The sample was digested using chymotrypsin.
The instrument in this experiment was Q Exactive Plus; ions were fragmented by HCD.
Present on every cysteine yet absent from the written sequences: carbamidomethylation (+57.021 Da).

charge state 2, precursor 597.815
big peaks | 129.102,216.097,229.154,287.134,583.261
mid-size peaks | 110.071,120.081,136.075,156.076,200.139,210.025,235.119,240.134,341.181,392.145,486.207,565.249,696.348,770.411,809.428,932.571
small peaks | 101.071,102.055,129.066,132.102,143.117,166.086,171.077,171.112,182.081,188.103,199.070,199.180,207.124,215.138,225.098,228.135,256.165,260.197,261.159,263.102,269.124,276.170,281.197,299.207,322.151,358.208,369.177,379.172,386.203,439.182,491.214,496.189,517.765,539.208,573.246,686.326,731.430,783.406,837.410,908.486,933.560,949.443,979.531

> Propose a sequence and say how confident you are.
  TNAVIIPHSGW (very high, 99%)

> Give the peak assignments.
y4 = 486.207 | y5 = 583.261 | y6 = 696.348 | y7 = 809.428 | y8 = 908.486 | y9 = 979.531 | b2 = 216.097 | b3 = 287.134 | b4 = 386.203 | y5-H2O = 565.249 | b2-NH3 = 199.070 | b3-H2O = 269.124 | b4-NH3 = 369.177 | a2 = 188.103 | a4 = 358.208 | internal-PHS = 322.151 | internal-PHSG = 379.172 | H immonium = 110.071

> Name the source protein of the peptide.
Catenin delta-2 (CTNND2, Q9UQB3), residues 683 to 693.

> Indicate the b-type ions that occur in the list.
b2, b3 and b4.